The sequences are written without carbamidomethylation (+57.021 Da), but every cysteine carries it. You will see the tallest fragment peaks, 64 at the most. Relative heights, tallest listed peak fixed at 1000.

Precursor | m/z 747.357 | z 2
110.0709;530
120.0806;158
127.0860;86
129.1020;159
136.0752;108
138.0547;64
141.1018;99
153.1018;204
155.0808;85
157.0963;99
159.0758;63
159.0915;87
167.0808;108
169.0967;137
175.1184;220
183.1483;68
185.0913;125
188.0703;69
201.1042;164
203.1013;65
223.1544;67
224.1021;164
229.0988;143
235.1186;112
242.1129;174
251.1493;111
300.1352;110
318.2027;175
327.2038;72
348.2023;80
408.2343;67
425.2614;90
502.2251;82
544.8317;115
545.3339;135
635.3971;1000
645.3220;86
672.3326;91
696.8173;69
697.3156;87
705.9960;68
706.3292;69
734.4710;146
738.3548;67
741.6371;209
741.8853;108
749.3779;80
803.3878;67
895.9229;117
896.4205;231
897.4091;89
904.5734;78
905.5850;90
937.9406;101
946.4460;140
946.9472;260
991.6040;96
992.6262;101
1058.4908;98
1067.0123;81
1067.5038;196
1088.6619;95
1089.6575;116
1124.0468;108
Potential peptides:
1) ADPAFGLESSGIAGTT (uncertain)
Precursor neutral mass: 1492.699 Da
Fragment ions: imm(F) (120.08) | a2 (159.08) | y2-H2O (203.10) | b5 (502.23) | b7 (672.33) | p-H2O++ (738.35)

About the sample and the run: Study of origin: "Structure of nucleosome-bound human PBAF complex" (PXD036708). Sample from Homo sapiens. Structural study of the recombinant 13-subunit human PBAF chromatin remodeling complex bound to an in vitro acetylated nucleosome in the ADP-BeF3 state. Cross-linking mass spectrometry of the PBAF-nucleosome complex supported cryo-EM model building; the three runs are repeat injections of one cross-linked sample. PBAF (expressed in Expi293F cells) mixed 1:1 with acetylated nucleosome plus ADP-BeF3, cross-linked with DSS, acetone precipitated, reduced, alkylated, trypsin digested, C18 desalted; EASY-nLC, Q Exactive DDA, pLink2 analysis. The sample: strain: Expi293F; material: purified recombinant PBAF complex bound to acetylated nucleosome; treatment: DSS cross-linking with ADP-BeF3. Protein digestion was performed with trypsin. Mass spectrometer: Q Exactive. Fragmentation method: HCD.